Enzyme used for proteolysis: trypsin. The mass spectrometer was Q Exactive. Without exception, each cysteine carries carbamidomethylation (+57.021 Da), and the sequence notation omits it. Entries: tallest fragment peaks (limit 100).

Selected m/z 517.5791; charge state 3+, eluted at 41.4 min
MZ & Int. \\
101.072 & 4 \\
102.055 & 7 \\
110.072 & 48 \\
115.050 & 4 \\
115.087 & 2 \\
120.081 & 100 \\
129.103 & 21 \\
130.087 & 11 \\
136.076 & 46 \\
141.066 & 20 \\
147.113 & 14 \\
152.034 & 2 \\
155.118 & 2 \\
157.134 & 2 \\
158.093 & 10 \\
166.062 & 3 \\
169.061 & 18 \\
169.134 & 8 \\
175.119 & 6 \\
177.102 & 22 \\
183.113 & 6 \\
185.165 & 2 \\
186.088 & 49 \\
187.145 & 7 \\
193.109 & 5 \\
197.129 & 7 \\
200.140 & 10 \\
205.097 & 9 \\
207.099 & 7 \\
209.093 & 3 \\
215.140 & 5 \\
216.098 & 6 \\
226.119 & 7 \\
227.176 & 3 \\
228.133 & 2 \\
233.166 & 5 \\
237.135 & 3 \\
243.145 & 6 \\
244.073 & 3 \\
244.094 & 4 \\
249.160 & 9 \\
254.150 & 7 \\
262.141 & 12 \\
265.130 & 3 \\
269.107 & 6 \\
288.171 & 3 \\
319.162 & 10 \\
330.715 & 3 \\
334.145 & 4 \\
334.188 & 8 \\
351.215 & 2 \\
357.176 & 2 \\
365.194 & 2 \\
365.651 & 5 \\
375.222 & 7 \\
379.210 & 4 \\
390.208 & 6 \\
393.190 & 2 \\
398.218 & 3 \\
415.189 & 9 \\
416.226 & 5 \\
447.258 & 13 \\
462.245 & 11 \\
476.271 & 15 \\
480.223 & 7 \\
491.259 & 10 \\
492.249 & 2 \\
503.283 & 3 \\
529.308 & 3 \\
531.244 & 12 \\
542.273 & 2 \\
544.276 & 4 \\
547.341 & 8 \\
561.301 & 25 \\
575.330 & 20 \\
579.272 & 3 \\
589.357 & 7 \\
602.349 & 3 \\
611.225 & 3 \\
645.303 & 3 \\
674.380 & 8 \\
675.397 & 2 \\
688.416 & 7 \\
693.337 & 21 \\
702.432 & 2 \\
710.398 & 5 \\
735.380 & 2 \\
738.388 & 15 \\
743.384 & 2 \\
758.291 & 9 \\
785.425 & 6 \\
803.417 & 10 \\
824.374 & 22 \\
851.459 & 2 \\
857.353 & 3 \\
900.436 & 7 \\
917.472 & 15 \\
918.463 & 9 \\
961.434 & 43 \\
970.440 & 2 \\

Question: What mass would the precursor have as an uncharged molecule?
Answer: The expression (m/z − 1.00728) × 3 evaluates to 1549.715 Da.

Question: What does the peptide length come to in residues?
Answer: 15 amino acid residues.

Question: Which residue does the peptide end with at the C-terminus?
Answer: R, that is, arginine.

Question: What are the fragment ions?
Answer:
mz,ion
110.072,Imm-H
115.050,b2
120.081,Imm-F
158.093,y1-NH3
175.119,y1
216.098,int SGA
390.208,y4
491.259,y5
544.276,y6-H2O
645.303,y12²⁺
693.337,y7
824.374,y8
961.434,y9

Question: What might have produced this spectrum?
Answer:
#1 GGFNTIHMMATSGAR, probability 99%
Further peaks fit a co-eluting peptide: ANLPVHQIYINEINKGDK (4+), giving y1 147.113, b2 186.088, y2 262.141, y3 319.162, y4 447.258, y5 561.301, y6 674.380, y8 917.472